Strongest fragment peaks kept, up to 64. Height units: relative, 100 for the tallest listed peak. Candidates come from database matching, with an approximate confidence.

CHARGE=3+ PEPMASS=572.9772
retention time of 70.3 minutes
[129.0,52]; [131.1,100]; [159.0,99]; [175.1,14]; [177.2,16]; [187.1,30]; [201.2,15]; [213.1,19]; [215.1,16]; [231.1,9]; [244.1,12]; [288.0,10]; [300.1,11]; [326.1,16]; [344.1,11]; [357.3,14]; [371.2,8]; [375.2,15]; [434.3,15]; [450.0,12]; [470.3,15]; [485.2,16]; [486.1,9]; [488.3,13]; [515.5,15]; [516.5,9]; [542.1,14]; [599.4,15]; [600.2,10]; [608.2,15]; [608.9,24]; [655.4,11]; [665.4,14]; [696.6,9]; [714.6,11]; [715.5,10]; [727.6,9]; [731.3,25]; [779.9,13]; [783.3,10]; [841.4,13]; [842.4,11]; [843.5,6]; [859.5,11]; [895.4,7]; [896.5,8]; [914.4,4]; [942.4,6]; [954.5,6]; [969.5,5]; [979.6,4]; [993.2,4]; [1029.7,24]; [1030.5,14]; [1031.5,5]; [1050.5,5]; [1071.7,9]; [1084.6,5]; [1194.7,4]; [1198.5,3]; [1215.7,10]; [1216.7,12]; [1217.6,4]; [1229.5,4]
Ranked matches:
- SAETLWGIQKDLKDL (0.99)
Mass error: +0.2 ppm; Explained intensity: 35%; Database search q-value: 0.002; Measured neutral mass: 1715.910 Da; Order not shown by the fragments: S1-A2, G7-I8, K10-D11, K13-L15
Assignments: 131.1 a2+, 288.0 b3+, 344.1 y9+++, 371.2 b4-H2O+, 375.2 y3+, 470.3 y4-H2O+, 488.3 y4+, 515.5 y9++, 608.2 y10++, 665.4 y11++, 731.3 y6+, 779.9 y13++, 859.5 y7+, 954.5 y8-H2O+, 969.5 b9-NH3+, 1029.7 y9+, 1030.5 y9+ isotope, 1198.5 y10-NH3+, 1215.7 y10+, 1229.5 b11+

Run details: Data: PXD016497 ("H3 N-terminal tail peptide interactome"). The sample comes from Xenopus laevis. The sample: material: egg extract; extract: biotinylated H3.3 N-terminal tail peptide pull-down, streptavidin beads. Proteolysis was carried out with trypsin. Acquired on Orbitrap Fusion with HCD. Fragment masses are of low resolution, good to about 0.5 m/z.